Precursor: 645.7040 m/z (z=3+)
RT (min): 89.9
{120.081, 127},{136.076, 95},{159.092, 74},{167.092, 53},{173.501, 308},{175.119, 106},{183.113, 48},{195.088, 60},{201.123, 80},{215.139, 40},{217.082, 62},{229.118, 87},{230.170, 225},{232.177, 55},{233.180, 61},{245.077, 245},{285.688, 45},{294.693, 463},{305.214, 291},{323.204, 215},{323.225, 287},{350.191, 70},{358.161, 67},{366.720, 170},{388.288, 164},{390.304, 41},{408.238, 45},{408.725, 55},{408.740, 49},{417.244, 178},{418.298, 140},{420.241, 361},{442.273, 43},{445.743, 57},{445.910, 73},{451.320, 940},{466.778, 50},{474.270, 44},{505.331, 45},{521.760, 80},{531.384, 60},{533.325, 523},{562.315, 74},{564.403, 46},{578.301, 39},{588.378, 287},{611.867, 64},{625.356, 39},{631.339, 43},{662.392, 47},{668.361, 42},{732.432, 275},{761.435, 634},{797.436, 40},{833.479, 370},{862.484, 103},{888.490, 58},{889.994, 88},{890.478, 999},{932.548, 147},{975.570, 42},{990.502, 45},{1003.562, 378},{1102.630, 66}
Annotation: [(451.320, "y1"), (588.378, "y2"), (294.693, "y2^2"), (323.204, "y3^2"), (732.432, "y4"), (366.720, "y4^2"), (833.479, "y5"), (417.244, "y5^2"), (932.548, "y6"), (466.778, "y6^2"), (420.241, "b1"), (533.325, "b2"), (761.435, "b4"), (890.478, "b5"), (1003.562, "b6"), (1102.630, "b7"), (408.238, "y5-H2O^2"), (408.725, "y5-NH3^2"), (505.331, "a2"), (862.484, "a5"), (975.570, "a6"), (167.092, "internal GH-CO"), (183.113, "internal VT-H2O"), (195.088, "internal GH"), (201.123, "internal VT"), (217.082, "internal DE-CO"), (229.118, "internal ID"), (245.077, "internal DE"), (358.161, "internal IDE"), (305.214, "whole tag")]
Best hit: (tmtpro)-DIIDELVTSGHK(tmtpro)
P(correct): 0.99
Other candidates: none close
Mods: a TMTpro tag on the N-terminus and a TMTpro tag on K12 | Elemental formula: C73[13C]14H145N17[15N]4O27 | Calculated monoisotopic mass: 1934.0970 Da | Precursor mass error: -3.5 ppm | Share of listed intensity explained: 72% | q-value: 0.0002 | Precursor neutral mass: 1934.090 Da

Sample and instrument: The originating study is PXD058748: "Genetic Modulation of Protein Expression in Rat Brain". In terms of species, the sample is from Rattus norvegicus. Sample conditions: material: whole brain. Cleaved with trypsin. Spectra were recorded on Orbitrap Fusion using HCD fragmentation.